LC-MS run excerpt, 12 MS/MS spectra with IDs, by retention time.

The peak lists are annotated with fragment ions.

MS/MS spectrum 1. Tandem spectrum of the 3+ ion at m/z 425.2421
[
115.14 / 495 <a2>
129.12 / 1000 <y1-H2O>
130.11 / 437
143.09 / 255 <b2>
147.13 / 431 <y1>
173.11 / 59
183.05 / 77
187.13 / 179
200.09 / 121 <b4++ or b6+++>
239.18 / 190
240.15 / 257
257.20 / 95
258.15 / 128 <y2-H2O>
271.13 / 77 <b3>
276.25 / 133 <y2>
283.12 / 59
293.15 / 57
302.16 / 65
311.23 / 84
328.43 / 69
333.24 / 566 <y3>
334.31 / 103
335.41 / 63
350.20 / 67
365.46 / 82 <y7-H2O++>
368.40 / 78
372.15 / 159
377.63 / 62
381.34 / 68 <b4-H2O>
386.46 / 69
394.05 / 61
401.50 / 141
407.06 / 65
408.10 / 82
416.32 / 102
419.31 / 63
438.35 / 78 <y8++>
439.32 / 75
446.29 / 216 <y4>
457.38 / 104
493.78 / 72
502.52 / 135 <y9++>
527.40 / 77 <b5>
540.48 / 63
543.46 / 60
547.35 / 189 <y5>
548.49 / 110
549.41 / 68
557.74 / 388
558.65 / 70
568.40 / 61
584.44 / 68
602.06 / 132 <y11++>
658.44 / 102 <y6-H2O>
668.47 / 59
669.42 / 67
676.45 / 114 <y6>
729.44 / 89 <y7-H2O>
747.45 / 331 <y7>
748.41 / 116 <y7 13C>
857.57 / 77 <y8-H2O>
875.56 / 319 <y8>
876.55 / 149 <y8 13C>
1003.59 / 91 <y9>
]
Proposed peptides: {"AAQKKAETIGEK": "very high, 99%"}
Precursor error: +0.6 ppm
Intensity explained: 58%
Cleavages seen: 11 of 11
From protein: High mobility group protein HMGI-C (Hmga2, P52927)
Observed mass: 1272.704 Da

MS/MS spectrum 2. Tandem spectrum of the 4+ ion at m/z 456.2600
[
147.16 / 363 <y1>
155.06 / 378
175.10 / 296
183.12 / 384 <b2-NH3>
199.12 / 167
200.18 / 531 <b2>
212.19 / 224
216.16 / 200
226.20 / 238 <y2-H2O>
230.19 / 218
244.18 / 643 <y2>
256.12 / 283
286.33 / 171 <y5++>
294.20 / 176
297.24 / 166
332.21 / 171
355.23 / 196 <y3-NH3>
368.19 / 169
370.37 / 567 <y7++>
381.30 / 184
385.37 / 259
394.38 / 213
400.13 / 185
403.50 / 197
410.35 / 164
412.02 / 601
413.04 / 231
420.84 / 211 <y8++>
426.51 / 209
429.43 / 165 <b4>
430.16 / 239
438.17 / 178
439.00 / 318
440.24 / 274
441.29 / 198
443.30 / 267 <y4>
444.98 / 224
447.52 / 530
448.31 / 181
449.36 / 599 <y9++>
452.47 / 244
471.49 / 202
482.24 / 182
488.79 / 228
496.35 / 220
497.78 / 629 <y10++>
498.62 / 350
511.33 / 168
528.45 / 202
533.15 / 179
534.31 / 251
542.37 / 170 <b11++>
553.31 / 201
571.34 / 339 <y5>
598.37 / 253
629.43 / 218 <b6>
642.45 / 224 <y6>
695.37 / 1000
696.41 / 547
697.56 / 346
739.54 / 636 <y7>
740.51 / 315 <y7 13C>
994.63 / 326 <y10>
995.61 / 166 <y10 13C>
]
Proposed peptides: {"AQTKAEAKPGTPAKAQPK": "very high, 99%"}
Precursor error: +0.0 ppm
Intensity explained: 39%
Cleavages seen: 12 of 17
From protein: Nucleolar and coiled-body phosphoprotein 1 (Nolc1, E9Q5C9)
Observed mass: 1821.011 Da

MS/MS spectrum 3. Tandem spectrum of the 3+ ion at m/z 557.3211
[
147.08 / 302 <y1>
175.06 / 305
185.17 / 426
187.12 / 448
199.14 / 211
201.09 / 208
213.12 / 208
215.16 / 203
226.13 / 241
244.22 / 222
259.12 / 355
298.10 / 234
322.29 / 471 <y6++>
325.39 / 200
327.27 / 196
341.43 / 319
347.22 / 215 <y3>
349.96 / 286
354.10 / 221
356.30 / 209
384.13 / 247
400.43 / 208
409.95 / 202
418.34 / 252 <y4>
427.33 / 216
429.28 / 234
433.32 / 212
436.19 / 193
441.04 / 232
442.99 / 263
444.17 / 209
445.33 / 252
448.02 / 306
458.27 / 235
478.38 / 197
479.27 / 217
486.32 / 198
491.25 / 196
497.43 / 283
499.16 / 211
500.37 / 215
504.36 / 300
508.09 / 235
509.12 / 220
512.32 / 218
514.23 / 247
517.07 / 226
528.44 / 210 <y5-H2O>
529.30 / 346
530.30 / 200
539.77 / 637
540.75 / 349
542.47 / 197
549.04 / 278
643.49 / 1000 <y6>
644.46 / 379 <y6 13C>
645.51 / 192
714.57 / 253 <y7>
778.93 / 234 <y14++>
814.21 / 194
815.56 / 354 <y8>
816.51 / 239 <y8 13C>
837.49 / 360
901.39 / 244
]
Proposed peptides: {"IKKEQVETAPQASLK": "very high, 99%"}
Precursor error: +0.3 ppm
Intensity explained: 23%
Cleavages seen: 7 of 14
From protein: Histone-lysine N-methyltransferase NSD3 (Nsd3, Q6P2L6)
Observed mass: 1668.941 Da

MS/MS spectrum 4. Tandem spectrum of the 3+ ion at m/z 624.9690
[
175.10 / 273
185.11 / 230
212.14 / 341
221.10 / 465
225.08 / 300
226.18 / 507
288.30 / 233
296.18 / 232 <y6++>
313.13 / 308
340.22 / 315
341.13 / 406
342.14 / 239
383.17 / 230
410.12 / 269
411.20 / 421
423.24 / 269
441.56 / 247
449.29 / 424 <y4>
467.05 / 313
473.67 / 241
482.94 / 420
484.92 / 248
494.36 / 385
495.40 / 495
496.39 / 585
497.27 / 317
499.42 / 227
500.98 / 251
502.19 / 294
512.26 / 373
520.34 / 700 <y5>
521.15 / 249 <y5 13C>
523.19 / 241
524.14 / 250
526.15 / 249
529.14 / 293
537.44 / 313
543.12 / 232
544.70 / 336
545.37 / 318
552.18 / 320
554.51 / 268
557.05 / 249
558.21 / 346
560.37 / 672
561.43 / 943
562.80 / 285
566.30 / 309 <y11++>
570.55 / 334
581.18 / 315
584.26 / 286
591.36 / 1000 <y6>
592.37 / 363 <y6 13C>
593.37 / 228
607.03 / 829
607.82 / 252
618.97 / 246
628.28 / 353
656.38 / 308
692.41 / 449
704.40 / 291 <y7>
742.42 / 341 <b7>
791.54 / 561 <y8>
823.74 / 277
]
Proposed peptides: {"ETPQNATPNESLAASSQK": "high, 90%"}
Precursor error: -0.5 ppm
Intensity explained: 20%
Cleavages seen: 6 of 17
From protein: Nascent polypeptide-associated complex subunit alpha, muscle-specific form (Naca, P70670)
Observed mass: 1871.885 Da

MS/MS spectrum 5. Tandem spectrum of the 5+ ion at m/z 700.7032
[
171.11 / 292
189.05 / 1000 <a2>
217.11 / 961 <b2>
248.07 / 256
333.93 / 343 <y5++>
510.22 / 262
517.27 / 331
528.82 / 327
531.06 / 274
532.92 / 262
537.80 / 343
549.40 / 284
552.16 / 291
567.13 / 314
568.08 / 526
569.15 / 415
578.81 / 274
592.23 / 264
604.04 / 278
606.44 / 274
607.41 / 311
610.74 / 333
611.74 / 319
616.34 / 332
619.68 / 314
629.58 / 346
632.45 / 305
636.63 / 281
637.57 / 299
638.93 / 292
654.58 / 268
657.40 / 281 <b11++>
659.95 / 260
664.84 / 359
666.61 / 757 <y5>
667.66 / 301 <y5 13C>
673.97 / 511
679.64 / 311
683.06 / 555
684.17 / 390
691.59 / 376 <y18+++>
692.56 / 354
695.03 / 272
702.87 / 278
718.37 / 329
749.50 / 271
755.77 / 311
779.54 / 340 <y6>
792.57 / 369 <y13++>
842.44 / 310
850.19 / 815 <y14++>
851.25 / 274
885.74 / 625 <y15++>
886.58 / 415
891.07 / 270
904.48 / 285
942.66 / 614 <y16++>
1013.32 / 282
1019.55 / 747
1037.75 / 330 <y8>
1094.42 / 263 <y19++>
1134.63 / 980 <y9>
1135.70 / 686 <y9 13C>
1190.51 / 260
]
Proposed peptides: {"SESC[Carbamidomethyl]SEDKC[Carbamidomethyl]ETDSTNADSSFKPEELPHKER": "high, 90%"}
Precursor error: +0.3 ppm
Intensity explained: 37%
Cleavages seen: 11 of 29
From protein: Biorientation of chromosomes in cell division protein 1-like 1 (Bod1l, E9Q6J5)
Observed mass: 3498.480 Da

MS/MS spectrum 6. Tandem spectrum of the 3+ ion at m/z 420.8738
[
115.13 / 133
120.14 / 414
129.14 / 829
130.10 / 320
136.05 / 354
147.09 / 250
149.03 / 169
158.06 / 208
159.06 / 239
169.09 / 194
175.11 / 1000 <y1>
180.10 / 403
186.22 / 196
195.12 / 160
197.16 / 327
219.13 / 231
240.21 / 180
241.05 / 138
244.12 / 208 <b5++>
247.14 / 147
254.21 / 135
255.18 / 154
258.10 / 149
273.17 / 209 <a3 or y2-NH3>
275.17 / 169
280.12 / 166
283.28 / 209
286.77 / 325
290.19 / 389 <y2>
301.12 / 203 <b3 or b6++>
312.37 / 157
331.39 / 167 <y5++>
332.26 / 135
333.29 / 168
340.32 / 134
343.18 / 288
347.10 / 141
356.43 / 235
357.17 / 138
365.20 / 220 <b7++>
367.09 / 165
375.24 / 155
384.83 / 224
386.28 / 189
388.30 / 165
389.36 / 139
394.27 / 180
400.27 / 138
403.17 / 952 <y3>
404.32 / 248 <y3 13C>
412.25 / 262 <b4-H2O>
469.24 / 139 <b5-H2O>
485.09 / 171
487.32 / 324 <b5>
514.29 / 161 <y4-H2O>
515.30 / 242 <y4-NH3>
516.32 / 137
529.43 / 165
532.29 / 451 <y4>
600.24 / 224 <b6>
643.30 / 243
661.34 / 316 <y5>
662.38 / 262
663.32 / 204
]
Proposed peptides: {"DGKEGIEEIDR": "very high, 99%"}
Precursor error: +0.2 ppm
Intensity explained: 36%
Cleavages seen: 6 of 10
From protein: Pre-mRNA-splicing factor 38B (Prpf38b, Q80SY5)
Observed mass: 1259.600 Da

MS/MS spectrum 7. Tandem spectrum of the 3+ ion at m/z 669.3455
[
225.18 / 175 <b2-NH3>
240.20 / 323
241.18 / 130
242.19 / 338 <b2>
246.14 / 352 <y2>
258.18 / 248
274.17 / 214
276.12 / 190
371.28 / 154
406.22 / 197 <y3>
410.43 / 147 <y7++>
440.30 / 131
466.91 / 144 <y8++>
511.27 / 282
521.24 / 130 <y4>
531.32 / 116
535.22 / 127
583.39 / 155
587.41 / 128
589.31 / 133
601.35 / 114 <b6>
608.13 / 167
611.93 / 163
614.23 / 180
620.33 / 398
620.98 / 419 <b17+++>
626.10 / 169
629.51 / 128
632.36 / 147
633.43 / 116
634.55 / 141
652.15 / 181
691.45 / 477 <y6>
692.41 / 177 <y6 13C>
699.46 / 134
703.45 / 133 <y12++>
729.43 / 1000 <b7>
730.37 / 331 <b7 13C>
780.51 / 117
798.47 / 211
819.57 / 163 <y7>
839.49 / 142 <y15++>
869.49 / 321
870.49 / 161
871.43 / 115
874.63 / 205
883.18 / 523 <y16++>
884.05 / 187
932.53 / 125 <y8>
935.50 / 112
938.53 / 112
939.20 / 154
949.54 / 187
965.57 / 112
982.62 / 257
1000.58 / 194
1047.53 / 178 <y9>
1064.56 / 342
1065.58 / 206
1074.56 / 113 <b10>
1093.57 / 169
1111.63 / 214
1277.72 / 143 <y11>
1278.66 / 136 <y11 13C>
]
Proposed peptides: {"LQSTGNKTEDLKGIDC[Carbamidomethyl]VK": "very high, 99%"}
Precursor error: -0.2 ppm
Intensity explained: 43%
Cleavages seen: 12 of 17
From protein: Zinc finger RNA-binding protein (Zfr, O88532)
Observed mass: 2005.015 Da

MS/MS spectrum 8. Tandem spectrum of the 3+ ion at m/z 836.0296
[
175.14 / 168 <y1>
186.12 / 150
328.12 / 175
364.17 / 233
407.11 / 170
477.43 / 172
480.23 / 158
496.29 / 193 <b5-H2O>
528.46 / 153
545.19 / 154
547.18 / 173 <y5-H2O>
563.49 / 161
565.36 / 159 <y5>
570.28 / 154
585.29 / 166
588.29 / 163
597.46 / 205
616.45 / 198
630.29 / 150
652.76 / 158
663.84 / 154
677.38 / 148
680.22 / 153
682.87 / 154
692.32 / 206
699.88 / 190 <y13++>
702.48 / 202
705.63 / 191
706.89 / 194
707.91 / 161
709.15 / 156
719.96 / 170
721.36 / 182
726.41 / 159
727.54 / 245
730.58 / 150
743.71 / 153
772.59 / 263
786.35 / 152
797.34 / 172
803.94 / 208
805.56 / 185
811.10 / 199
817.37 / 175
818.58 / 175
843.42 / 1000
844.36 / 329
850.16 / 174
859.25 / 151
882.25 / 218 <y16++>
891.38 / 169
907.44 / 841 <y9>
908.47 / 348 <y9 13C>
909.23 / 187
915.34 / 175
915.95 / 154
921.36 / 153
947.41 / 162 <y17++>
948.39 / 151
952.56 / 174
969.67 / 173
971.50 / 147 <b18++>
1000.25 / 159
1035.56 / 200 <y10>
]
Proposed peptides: {"GNNNNVMSNYEAYKPSTGAM[Oxidation]GDR": "high, 90%"}
Precursor error: +0.8 ppm
Intensity explained: 22%
Cleavages seen: 7 of 22
From protein: ATP-dependent RNA helicase DDX42 (Ddx42, Q810A7)
Observed mass: 2505.067 Da

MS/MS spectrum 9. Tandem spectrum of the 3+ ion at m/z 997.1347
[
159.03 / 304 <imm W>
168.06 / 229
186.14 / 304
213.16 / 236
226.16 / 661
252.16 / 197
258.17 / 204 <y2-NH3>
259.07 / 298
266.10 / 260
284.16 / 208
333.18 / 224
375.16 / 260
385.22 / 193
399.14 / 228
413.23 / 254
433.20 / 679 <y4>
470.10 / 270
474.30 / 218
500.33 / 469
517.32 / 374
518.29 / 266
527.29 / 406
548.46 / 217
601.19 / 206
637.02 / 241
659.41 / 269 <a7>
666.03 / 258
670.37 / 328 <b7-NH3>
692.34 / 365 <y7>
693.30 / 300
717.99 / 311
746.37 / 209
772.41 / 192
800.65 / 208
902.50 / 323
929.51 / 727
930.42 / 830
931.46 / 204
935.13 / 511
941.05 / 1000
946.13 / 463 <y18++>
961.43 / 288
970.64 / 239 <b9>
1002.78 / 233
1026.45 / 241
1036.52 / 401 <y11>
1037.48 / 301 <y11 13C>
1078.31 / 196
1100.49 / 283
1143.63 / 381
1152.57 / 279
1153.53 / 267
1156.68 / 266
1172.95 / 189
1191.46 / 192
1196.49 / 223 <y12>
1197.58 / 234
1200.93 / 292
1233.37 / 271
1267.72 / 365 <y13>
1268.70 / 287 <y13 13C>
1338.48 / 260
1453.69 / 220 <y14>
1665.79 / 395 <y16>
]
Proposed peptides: {"GLPPAHNPWEPKPDWAC[Carbamidomethyl]SGSLGSDTGQK": "high, 90%"}
Precursor error: -0.1 ppm
Intensity explained: 25%
Cleavages seen: 9 of 27
From protein: Na(+)/H(+) exchange regulatory cofactor NHE-RF2 (Nherf2, Q9JHL1)
Observed mass: 2988.382 Da

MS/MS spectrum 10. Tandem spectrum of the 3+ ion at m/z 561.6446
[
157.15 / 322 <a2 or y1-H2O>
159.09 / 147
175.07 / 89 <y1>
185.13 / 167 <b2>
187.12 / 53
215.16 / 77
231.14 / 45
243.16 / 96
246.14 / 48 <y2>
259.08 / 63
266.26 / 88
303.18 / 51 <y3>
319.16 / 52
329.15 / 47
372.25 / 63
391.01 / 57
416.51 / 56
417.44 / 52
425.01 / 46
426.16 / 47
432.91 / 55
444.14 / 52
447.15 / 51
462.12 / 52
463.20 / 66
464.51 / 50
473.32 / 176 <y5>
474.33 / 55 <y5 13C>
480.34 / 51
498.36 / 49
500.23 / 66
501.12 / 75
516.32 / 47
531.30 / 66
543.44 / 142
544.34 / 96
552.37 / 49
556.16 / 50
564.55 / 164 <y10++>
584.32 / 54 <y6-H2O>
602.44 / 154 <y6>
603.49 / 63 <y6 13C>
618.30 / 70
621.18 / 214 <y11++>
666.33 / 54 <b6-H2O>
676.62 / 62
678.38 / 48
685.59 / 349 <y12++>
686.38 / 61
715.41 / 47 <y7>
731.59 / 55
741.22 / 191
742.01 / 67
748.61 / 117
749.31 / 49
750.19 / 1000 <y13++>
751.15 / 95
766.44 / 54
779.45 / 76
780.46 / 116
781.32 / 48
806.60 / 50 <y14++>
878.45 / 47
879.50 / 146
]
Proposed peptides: {"ALEELQRQIEGLGAR": "very high, 99%"}
Precursor error: +0.5 ppm
Intensity explained: 48%
Cleavages seen: 11 of 14
From protein: Cytoskeleton-associated protein 4 (Ckap4, Q8BMK4)
Observed mass: 1681.912 Da

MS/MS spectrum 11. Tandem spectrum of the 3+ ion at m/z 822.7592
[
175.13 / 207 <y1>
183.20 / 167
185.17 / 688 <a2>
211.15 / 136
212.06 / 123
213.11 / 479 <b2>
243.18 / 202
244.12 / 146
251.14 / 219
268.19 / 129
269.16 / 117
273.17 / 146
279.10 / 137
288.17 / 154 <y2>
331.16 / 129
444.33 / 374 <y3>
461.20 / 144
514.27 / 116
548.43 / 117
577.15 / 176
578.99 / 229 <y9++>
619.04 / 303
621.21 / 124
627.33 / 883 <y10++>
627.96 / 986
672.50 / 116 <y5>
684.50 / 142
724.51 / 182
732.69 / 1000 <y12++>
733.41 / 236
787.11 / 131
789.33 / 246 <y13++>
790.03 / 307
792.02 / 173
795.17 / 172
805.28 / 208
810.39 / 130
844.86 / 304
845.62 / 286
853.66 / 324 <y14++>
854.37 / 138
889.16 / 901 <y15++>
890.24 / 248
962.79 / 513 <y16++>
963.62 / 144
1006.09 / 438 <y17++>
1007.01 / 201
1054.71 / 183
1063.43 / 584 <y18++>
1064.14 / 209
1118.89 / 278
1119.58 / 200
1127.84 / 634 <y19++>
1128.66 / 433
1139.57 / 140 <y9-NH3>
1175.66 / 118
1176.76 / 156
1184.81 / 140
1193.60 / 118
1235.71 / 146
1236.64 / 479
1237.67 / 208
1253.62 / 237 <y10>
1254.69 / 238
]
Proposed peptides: {"VLENSFAQNPLPPEEELDRLR": "very high, 99%"}
Precursor error: +0.3 ppm
Intensity explained: 46%
Cleavages seen: 14 of 20
From protein: Zinc fingers and homeoboxes protein 3 (Zhx3, Q8C0Q2)
Observed mass: 2465.256 Da

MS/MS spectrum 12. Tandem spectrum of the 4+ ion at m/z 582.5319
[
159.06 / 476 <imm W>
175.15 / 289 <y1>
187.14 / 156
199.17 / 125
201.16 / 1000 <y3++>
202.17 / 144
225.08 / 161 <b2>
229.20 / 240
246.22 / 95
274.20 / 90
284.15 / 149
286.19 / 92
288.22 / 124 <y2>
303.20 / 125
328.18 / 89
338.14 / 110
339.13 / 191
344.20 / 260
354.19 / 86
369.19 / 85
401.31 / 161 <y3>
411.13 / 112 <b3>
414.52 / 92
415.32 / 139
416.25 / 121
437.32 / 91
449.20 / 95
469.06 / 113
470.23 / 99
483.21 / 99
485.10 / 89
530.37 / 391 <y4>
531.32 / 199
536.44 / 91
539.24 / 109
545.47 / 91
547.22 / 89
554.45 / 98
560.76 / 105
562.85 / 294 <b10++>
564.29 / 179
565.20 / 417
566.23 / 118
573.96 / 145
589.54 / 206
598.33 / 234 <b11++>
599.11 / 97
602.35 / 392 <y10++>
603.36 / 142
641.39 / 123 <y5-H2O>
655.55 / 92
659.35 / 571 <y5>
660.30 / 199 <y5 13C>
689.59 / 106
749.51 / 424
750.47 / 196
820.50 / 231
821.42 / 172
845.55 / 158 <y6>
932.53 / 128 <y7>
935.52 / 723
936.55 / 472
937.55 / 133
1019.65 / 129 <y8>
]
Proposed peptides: {"HSWGKDNSPDALSSWEELLR": "very high, 99%"}
Precursor error: +0.3 ppm
Intensity explained: 39%
Cleavages seen: 12 of 19
From protein: Pre-B-cell leukemia transcription factor-interacting protein 1 (Pbxip1, Q3TVI8)
Observed mass: 2326.098 Da

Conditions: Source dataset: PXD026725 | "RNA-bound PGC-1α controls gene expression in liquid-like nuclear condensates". The sample under study is from Mus musculus. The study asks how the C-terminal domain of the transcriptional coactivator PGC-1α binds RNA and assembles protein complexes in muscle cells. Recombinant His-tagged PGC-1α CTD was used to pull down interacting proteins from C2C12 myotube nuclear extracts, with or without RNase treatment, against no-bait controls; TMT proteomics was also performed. The proteins underwent trypsin digestion. The fragment scans are low resolution (about ±0.5 m/z).